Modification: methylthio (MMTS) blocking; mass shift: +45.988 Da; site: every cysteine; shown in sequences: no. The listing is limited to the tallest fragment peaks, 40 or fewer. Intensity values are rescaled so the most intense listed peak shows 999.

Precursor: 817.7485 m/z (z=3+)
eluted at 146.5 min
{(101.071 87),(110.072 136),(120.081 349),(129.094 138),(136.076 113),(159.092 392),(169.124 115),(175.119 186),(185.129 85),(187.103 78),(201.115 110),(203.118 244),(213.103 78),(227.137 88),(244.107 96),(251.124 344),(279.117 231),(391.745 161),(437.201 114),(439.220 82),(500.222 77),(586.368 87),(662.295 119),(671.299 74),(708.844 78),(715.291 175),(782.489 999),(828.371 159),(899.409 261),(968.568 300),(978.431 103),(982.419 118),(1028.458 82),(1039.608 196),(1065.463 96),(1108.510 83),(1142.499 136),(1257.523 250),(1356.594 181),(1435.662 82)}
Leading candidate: QIEGHTICALGDGAAWPVQGLIR
Conf.: 0.90
Molecular formula: C107H171N31O31S2 | Monoisotopic mass: 2450.2199 Da | Precursor mass error: +1.5 ppm | Intensity explained: 44% | Backbone bonds with an ion: 7 of 22 | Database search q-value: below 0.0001 | Organism: Gallus gallus
Interpreted peaks: 782.489 y7, 159.092 immonium W, 968.568 y8, 1039.608 y9, 175.119 y1, 391.745 y7 2+, 110.072 immonium H, 662.295 b13-H2O 2+, 982.419 b9-NH3, 101.071 a1, 586.368 y5, 185.129 int(AL), 500.222 b9 2+, 671.299 b13 2+

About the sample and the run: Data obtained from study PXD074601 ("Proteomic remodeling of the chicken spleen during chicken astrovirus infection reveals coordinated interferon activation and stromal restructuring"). Origin (species): Gallus gallus. Proteins were digested with trypsin. Data acquired on Q Exactive.